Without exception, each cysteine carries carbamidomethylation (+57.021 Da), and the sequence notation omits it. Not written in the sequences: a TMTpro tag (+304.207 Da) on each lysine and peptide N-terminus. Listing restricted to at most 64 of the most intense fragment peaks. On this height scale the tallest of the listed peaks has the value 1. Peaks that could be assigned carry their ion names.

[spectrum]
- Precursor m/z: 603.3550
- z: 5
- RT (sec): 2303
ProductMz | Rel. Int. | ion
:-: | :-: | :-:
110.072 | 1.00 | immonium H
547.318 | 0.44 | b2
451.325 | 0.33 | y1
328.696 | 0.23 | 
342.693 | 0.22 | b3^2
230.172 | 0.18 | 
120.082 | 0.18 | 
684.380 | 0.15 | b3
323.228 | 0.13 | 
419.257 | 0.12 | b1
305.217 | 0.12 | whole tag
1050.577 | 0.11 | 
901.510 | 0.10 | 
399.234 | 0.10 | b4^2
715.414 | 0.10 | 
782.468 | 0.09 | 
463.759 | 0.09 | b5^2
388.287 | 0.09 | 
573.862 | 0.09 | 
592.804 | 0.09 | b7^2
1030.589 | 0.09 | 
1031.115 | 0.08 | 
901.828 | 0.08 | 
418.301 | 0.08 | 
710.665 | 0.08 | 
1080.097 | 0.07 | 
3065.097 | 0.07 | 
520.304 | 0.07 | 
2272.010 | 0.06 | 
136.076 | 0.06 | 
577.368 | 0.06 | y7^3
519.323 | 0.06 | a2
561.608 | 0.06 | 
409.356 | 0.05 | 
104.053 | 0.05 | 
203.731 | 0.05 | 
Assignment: NQHLEEEVKDLADKK, probability 99%
Molecular formula: C108[13C]28H226N26[15N]8O40 | Error: -0.4 ppm | Intensity explained: 55% | Bonds covered: 8 of 14 | Protein match: Serine/threonine-protein kinase MRCK alpha (Cdc42bpa, Q3UU96) | Residues: 797-811 | Organism: Mus musculus | Precursor neutral mass: 3011.739 Da

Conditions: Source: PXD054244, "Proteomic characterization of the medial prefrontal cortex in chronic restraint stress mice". Sample from Mus musculus. Recorded for this sample: material: medial prefrontal cortex. The peptides result from digestion with trypsin. Data were collected on Orbitrap Fusion Lumos.